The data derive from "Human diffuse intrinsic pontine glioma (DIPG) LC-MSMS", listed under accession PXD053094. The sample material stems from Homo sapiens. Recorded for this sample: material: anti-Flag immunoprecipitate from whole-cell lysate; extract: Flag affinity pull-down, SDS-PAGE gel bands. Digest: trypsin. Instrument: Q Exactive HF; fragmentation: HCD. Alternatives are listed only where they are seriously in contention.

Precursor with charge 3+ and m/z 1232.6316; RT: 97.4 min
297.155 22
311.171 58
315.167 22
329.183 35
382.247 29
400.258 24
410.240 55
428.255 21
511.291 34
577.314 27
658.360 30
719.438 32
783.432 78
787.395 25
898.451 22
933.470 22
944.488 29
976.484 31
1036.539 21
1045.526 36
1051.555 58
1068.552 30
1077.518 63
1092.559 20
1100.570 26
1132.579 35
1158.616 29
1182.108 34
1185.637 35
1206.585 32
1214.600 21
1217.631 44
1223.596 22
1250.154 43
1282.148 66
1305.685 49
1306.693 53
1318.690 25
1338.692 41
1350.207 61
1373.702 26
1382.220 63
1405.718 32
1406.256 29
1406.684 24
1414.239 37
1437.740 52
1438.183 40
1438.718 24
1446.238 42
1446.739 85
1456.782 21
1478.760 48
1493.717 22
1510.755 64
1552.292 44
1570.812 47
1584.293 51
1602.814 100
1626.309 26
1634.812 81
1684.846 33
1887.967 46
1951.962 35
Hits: {"GIGTVTFEQSIEAVQAISM(+15.99)FNGQLLFDRPM(+15.99)HVK": 0.99}
Formula: C164H259N43O50S2; Error: +6.6 ppm; Precursor neutral mass: 3694.873 Da; Order taken from the database: G1-T4, A16-I17, S18-F20, G22-L24, R28-K33
Annotated peaks: 1602.814 y28-64^2+, 1446.739 y25^2+ 13C, 1634.812 y28^2+, 783.432 y6, 1282.148 y22^2+, 1510.755 y26^2+, 1382.220 y24^2+, 1350.207 y24-64^2+, 311.171 b4-18, 410.240 b5-18, 1306.693 y23-64^2+, 1584.293 y27^2+, 1478.760 y26-64^2+, 1570.812 y13, 1887.967 y16-64, 1552.292 y27-64^2+, 1217.631 y21^2+, 1250.154 y22-64^2+, 1446.238 y25^2+, 1338.692 y23^2+, 1414.239 y25-64^2+, 1045.526 y8, 1132.579 y19^2+, 1951.962 y16, 329.183 b4, 1182.108 y20^2+, 511.291 b6-18, 719.438 y6-64, 976.484 y16^2+, 1068.552 y18^2+, 658.360 b7-18, 944.488 y16-64^2+, 1158.616 y9, 1373.702 y24-17^2+, 1626.309 y28-17^2+, 1100.570 y19-64^2+, 787.395 b8-18, 400.258 a5, 898.451 y7, 933.470 b9, 428.255 b5, 1036.539 y18-64^2+, 1456.782 y12